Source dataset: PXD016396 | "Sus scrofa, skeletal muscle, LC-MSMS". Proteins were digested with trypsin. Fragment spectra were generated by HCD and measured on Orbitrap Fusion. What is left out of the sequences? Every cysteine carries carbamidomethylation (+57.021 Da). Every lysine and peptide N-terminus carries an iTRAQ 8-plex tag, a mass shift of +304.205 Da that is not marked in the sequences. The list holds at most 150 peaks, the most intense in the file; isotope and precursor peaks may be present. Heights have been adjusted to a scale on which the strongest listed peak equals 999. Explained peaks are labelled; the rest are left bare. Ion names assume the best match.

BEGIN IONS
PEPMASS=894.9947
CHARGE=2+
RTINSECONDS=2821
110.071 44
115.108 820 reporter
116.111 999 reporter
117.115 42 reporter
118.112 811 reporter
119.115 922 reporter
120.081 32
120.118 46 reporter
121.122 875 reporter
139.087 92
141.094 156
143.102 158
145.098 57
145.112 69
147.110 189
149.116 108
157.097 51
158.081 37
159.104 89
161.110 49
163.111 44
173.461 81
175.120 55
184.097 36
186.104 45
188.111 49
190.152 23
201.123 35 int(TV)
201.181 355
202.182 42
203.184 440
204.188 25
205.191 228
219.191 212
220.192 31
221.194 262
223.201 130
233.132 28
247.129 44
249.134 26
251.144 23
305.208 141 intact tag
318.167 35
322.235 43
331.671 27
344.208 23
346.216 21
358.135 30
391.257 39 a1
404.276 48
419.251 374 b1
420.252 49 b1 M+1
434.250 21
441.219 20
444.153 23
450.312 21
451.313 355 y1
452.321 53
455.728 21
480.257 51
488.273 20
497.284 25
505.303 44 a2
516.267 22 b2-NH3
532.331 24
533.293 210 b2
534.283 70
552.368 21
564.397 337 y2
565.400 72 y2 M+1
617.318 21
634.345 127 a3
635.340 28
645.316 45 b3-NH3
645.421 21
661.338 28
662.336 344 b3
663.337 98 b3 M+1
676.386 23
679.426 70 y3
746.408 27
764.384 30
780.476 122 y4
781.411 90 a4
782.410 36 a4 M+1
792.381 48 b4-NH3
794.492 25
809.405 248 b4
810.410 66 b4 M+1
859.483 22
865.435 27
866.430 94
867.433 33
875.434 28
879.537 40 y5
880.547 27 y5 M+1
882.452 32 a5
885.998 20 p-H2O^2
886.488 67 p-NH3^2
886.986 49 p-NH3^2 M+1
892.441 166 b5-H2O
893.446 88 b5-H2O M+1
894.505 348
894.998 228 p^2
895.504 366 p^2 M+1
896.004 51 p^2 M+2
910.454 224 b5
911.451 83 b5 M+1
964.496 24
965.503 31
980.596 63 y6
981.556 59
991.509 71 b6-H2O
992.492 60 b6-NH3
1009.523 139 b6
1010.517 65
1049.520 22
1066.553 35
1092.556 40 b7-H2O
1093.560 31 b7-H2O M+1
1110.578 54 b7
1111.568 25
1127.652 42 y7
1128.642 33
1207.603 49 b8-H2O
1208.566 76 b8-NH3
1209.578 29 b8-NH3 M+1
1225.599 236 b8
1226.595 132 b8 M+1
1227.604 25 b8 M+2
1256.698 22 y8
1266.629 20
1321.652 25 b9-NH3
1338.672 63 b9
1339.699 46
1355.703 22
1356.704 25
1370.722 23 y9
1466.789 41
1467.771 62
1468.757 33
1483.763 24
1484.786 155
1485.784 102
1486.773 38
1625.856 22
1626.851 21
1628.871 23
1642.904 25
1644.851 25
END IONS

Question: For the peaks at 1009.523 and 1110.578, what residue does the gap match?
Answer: The observed gap, 101.055, agrees with the residue mass of threonine (T), 101.048.

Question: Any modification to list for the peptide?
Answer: None.

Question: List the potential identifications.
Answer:
1) NNEFTVTDLK [secure, 99%]

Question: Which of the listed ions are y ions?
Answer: y1, y2, y3, y4, y5, y6, y7, y8 and y9.